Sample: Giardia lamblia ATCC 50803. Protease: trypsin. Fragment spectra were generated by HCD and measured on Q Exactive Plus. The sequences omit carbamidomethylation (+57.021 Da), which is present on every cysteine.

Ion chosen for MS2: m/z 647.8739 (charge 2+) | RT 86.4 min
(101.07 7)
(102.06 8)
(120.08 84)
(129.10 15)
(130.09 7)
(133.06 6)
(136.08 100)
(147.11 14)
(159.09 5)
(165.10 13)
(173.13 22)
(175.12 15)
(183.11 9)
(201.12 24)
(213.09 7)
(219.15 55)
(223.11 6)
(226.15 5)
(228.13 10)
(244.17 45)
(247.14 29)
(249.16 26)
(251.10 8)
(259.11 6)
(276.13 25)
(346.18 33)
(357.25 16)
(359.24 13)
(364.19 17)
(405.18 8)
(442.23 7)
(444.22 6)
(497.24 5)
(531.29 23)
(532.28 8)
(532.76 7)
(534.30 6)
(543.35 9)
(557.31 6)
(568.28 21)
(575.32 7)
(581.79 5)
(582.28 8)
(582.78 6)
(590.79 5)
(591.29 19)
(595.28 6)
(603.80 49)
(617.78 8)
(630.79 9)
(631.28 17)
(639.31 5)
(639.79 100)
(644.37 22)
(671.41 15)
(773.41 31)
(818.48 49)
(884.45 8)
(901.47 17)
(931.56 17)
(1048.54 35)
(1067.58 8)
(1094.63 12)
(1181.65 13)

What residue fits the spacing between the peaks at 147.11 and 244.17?
Spacing 97.06 -> proline (P), residue mass 97.05.

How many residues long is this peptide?
Number of residues: 11.

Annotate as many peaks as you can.
y1 = 147.11, y2 = 244.17, y3 = 357.25, y5 = 543.35, y6 = 671.41, y7 = 818.48, y8 = 931.56, y9 = 1094.63, y10 = 1181.65, b2 = 201.12, b3 = 364.19, y1-H2O = 129.10, y1-NH3 = 130.09, y2-H2O = 226.15, b2-H2O = 183.11, b3-H2O = 346.18, a2 = 173.13, int SY-CO = 223.11, int SY = 251.10, int FQ = 276.13, Q immonium = 101.07, F immonium = 120.08, Y immonium = 136.08

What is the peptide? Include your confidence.
ISYIFQSVLPK
Confidence: 0.99
Also possible: none found

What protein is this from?
Dynamin (GL50803_0014373, E2RU04, Giardia intestinalis), residues 375 to 385.